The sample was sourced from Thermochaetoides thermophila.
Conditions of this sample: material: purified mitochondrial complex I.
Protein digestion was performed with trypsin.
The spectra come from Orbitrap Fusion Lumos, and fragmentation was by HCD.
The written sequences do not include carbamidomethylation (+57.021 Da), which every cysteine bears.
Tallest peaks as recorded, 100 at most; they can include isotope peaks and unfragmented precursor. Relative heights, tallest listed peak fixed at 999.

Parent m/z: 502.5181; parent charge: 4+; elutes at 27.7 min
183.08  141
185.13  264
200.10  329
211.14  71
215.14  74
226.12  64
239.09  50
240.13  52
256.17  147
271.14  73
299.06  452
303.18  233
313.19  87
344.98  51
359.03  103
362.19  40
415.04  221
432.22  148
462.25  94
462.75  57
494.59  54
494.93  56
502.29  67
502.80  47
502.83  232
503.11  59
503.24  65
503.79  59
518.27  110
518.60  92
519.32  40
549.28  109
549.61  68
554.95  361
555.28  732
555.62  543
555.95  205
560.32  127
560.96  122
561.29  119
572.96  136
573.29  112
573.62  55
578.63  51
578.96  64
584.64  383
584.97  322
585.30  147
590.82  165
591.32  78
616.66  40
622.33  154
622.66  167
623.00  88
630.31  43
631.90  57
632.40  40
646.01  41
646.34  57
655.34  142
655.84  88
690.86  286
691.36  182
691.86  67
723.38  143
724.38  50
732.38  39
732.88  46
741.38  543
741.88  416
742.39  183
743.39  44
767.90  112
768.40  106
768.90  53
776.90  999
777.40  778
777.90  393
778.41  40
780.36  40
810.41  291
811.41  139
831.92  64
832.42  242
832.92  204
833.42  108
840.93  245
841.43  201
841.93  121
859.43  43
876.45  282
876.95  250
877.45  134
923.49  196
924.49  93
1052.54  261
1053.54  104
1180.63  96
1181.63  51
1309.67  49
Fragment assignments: 303.18 [y2+ +QR]; 432.22 [y3+ +E]; 560.32 [y4+ +K]; 723.38 [y5+ +Y]; 362.19 [y5++]; 810.41 [y6+ +S]; 923.49 [y7+ +L]; 462.25 [y7++]; 1052.54 [y8+ +E]; 1180.63 [y9+ +K]; 590.82 [y9++]; 1309.67 [y10+ +E]; 655.34 [y10++]; 690.86 [y11++ +A]; 741.38 [y12++ +T]; 494.59 [y12+++]; 776.90 [y13++ +A]; 518.27 [y13+++]; 840.93 [y14++ +Q]; 560.96 [y14+++]; 876.45 [y15++ +A]; 584.64 [y15+++]; 622.33 [y16+++ +L]; 646.01 [y17+++ +A]; 256.17 [b3+ +AAL]; 646.34 [y10-H2O++]; 732.38 [y12-H2O++]; 767.90 [y13-H2O++]; 831.92 [y14-H2O++]; 832.42 [y14-NH3++]; 185.13 [AL internal]; 200.10 [AQ internal]; 271.14 [AQA internal]; 313.19 [LAQ internal]; 462.75 [y7++ isotope]; 494.93 [y12+++ isotope]; 518.60 [y13+++ isotope]; 561.29 [y14+++ isotope]; 584.97 [y15+++ isotope]; 585.30 [y15+++ 2nd isotope]; 591.32 [y9++ isotope]; 622.66 [y16+++ isotope]; 623.00 [y16+++ 2nd isotope]; 655.84 [y10++ isotope]; 691.36 [y11++ isotope]; 691.86 [y11++ 2nd isotope]; 724.38 [y5+ isotope]; 732.88 [y12-H2O++ isotope]; 741.88 [y12++ isotope]; 742.39 [y12++ 2nd isotope]; 768.40 [y13-H2O++ isotope]; 768.90 [y13-H2O++ 2nd isotope]; 777.40 [y13++ isotope]; 777.90 [y13++ 2nd isotope]; 778.41 [y13++ 3rd isotope]; 811.41 [y6+ isotope]; 832.92 [y14-NH3++ isotope]; 833.42 [y14-NH3++ 2nd isotope]; 841.43 [y14++ isotope]; 841.93 [y14++ 2nd isotope]; 876.95 [y15++ isotope]; 877.45 [y15++ 2nd isotope]; 924.49 [y7+ isotope]; 1053.54 [y8+ isotope]; 1181.63 [y9+ isotope]
Sequence: AALAQATAEKELSYKEQR
Match probability: 0.99
Alternative assignments: -
PTMs: none | Chemical formula: C86H143N25O30 | Precursor mass error: +0.0 ppm | Source protein: t-SNARE coiled-coil homology domain-containing protein (CTHT_0060980, G0SF67) | Residues: 256-273 | Precursor neutral mass: 2006.043 Da